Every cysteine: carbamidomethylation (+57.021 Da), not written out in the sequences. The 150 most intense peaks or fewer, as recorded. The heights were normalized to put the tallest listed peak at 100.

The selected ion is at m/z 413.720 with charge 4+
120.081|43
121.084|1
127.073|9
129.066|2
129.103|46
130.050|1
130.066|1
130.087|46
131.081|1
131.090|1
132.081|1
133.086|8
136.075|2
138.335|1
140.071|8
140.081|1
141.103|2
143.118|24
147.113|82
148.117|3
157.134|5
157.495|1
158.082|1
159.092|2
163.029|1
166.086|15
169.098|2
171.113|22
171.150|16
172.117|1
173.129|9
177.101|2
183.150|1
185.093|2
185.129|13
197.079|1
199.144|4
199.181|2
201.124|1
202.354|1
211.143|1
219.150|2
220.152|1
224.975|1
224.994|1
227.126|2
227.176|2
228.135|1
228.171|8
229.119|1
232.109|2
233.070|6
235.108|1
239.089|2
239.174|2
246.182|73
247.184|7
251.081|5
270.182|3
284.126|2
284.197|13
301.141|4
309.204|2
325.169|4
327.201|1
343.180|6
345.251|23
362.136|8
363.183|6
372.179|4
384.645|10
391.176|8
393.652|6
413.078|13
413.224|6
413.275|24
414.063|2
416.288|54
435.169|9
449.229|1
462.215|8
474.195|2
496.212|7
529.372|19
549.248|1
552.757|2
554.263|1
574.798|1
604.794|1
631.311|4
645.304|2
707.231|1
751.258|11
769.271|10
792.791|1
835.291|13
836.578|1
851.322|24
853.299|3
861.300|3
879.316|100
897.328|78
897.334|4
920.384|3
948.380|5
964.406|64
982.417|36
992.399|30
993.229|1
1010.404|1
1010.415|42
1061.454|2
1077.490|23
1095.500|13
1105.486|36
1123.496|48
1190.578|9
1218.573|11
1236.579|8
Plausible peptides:
#1 ETSGNLEQLLLAVVK with a calcium ion in place of two protons (+37.947 Da); the site is not settled (prob. 0.90)
From protein: Annexin A5 (Anxa5, P48036); Position in protein: 226-240; Observed mass: 1650.851 Da
Identified fragments:
  147.113 y(1)
  246.182 y(2)
  345.251 y(3)
  173.129 y(3)++
  416.288 y(4)
  529.372 y(5)
  769.271 b(7)
  897.328 b(8)
  1010.415 b(9)
  1123.496 b(10)
  1236.579 b(11)
  129.103 y(1)-H2O
  130.087 y(1)-NH3
  228.171 y(2)-H2O
  751.258 b(7)-H2O
  879.316 b(8)-H2O
  992.399 b(9)-H2O
  1105.486 b(10)-H2O
  1218.573 b(11)-H2O
  982.417 a(9)
  1095.500 a(10)
  143.118 int AV-CO
  157.134 int LA-CO
  171.113 int AV
  171.150 int VV-CO
  185.129 int LA
  199.144 int VV
  199.181 int LL-CO
  227.176 int LL
  228.135 int NL
  270.182 int AVV
  284.197 int LAV
  131.090 y(1)-NH3 M+1
  148.117 y(1) M+1
  172.117 int AV M+1
  247.184 y(2) M+1

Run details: The sample is from Mus musculus. Sample details: strain: NOD; material: pancreatic islets. Digestion enzyme: trypsin. Acquisition was done on timsTOF. Fragment m/z values are singly charged equivalents where a charge could be assigned, and as recorded otherwise.